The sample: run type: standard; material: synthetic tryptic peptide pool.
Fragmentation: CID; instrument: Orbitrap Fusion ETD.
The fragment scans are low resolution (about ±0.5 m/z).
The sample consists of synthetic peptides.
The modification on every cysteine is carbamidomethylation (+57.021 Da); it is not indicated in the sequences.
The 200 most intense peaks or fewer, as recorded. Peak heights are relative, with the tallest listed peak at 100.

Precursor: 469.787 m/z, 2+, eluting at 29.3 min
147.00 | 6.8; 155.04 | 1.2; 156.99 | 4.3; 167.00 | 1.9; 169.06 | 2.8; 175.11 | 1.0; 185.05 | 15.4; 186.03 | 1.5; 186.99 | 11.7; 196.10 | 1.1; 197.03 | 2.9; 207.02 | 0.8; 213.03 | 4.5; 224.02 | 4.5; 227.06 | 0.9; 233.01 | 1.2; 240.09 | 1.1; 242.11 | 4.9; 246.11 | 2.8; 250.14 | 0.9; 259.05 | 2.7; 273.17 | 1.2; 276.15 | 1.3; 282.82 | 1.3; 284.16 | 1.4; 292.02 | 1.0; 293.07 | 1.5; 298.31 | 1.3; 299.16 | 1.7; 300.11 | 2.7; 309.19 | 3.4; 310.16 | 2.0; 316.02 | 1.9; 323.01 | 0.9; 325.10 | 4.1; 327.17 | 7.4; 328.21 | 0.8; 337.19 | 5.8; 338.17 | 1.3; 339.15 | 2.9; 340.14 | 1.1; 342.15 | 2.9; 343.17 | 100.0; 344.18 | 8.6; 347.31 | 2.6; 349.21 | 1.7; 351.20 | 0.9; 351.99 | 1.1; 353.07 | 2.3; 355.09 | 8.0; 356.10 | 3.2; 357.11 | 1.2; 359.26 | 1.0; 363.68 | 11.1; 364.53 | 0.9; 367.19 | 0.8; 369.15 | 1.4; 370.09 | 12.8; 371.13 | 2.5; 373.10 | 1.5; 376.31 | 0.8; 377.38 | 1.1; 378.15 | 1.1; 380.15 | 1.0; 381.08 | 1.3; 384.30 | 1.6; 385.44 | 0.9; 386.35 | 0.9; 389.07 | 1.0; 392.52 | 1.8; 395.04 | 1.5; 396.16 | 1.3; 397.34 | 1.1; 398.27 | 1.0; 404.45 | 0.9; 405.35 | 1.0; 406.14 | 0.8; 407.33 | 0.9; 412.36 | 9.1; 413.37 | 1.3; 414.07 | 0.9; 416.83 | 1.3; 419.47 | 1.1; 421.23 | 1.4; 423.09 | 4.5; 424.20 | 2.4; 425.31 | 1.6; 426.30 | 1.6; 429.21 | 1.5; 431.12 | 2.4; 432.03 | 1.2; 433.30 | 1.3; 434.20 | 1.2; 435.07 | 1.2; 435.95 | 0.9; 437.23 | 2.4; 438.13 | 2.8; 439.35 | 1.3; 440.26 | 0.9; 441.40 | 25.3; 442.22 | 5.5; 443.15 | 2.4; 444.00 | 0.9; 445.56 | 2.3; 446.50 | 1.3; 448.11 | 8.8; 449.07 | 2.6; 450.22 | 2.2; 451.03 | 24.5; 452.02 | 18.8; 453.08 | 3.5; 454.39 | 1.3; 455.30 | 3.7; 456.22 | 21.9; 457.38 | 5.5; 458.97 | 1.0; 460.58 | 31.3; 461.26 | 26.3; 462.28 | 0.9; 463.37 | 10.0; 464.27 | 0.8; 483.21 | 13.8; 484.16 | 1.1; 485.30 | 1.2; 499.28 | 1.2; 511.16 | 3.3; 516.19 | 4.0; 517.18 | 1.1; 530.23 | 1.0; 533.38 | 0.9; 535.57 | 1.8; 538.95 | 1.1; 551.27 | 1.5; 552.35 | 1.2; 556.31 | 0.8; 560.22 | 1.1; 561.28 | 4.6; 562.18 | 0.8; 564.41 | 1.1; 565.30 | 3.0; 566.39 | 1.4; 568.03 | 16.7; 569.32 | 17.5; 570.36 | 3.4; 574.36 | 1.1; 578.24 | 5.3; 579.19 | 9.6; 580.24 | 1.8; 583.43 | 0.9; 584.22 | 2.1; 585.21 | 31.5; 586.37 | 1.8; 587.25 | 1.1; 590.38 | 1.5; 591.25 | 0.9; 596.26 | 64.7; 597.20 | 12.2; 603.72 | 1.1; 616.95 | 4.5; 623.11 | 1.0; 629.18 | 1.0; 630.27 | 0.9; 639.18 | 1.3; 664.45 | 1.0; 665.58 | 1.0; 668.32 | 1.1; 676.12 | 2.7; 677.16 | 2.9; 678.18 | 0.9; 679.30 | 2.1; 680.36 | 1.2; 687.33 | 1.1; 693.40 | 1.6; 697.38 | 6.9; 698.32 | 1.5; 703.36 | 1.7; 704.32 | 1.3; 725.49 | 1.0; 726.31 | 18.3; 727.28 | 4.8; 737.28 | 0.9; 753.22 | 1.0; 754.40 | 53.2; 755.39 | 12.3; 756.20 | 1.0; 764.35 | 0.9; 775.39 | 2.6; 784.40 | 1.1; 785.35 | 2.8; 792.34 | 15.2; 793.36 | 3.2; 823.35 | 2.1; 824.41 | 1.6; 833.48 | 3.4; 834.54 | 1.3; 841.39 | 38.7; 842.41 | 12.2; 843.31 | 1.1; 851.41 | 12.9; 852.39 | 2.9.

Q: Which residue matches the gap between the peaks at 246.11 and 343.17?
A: Observed 97.06, residue mass 97.05, matched to proline (P).

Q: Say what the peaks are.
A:
y1	147.00
y2	246.11
y3	343.17
y4	456.22
y5	569.32
y6	697.38
y7	754.40
y8	841.39
b2	185.05
b3	242.11
b4	370.09
b5	483.21
b6	596.26
b8	792.34
y3-H2O	325.10
y8-H2O^2	412.36
b3-H2O	224.02
b4-NH3	353.07
b6-H2O	578.24
b6-NH3	579.19
b8-NH3	775.39
a2	156.99
a4	342.15
precursor-H2O^2	460.58
b4 M+1	371.13
y4 M+1	457.38
b5 M+1	484.16
y5 M+1	570.36
b6-NH3 M+1	580.24
b6 M+1	597.20
y6 M+1	698.32
y7 M+1	755.39
b8 M+1	793.36
y8 M+1	842.41

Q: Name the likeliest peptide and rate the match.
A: PSGQLIPVK, probability 0.99